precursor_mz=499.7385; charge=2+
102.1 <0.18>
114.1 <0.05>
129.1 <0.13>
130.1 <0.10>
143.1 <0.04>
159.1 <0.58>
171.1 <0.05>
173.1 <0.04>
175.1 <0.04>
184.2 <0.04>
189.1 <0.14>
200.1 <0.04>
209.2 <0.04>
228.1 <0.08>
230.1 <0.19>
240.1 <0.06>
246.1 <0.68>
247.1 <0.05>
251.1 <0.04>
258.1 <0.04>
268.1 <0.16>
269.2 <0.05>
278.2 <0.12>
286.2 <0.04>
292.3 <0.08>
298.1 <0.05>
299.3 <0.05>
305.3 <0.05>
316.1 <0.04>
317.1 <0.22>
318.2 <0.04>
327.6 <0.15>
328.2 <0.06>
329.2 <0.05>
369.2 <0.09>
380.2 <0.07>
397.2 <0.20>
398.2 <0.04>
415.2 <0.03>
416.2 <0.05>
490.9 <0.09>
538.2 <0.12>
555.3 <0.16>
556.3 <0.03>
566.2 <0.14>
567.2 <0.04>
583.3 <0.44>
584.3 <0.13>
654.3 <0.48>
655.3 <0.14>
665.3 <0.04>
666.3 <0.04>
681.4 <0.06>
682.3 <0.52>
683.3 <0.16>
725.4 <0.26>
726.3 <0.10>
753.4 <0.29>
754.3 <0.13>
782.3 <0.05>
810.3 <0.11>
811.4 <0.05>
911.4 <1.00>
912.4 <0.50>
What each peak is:
  175.1 y1
  583.3 y5
  292.3 y5^2
  753.4 y7
  159.1 b2
  246.1 b3
  654.3 b7
  725.4 b8
  228.1 b3-H2O
  286.2 b4-NH3
  556.3 b7-H3PO4
  555.3 a6
  490.9 precursor-H2O^2
  584.3 y5 M+1
  754.3 y7 M+1
Putative peptide: ASSGIS[+79.9663]AAVR 0.99
Formula: C37H68N13O17P
Calculated monoisotopic mass: 997.4594 Da
Explained intensity: 38%
Bond coverage: 6 of 9
Observed mass: 997.462 Da

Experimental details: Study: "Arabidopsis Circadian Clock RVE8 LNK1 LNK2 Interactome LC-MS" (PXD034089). The sample derives from Arabidopsis thaliana. Recorded for this sample: material: seedlings; medium: half-strength Murashige and Skoog agar with 1% sucrose; setting: 12 h light:12 h dark, 22 °C; treatment: YFP-COR27 bait; genotype: 35S::YFP-COR27; time: ZT9. Source instrument: Orbitrap Fusion Lumos. The fragment scans are low resolution (about ±0.5 m/z).